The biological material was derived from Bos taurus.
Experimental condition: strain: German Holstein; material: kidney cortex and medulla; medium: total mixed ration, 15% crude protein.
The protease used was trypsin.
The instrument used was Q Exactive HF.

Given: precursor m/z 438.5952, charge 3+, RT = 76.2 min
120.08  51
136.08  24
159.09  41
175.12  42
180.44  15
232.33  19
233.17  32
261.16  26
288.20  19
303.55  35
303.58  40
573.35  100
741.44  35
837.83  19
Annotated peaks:
- y1, 175.12
- y2, 288.20
- b2, 261.16
- b5, 573.35
- b7, 741.44
- a2, 233.17
- immonium F, 120.08
- immonium W, 159.09
Proposed peptide: IFIAQPAWVLR (very strong, 99%)
Intensity explained: 69%; Bond coverage: 5 of 10; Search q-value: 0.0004; Protein's organism: Bos taurus